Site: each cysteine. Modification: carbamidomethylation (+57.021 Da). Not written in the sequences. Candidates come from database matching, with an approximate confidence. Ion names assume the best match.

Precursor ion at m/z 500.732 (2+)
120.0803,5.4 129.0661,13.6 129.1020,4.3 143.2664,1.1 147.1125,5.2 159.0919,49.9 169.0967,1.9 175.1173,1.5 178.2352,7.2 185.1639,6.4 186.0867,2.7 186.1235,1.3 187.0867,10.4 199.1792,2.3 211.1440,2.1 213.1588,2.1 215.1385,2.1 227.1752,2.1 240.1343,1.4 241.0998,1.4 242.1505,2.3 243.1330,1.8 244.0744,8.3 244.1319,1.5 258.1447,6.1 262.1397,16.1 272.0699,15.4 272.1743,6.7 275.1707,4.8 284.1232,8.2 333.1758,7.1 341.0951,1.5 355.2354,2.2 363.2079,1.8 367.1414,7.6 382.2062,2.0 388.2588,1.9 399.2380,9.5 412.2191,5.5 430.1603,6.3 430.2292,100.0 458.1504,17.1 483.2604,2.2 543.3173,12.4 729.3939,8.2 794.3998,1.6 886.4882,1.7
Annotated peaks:
mz,ion
147.1125,y1
262.1397,y2
333.1758,y3
430.2292,y4
543.3173,y5
729.3939,y6
272.0699,b2
458.1504,b3
129.1020,y1-H2O
244.1319,y2-H2O
412.2191,y4-H2O
244.0744,a2
169.0967,internal PA
211.1440,internal LP
284.1232,internal PAD
159.0919,immonium W
Putative peptide: (pyro)-QCWLPADK [almost certain]
Explained intensity: 69% | Order not shown by the fragments: Q1-C2

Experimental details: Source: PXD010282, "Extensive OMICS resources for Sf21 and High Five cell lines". The study's record names Spodoptera frugiperda and Trichoplusia ni. Conditions of this sample: strain: High Five; material: cells; extract: tryptic peptides, high pH reversed-phase prefractionated; method: MaxQuant Andromeda peak list, HCD FTMS. Protein cleavage by trypsin. Fragment m/z values are singly charged equivalents where a charge could be assigned, and as recorded otherwise.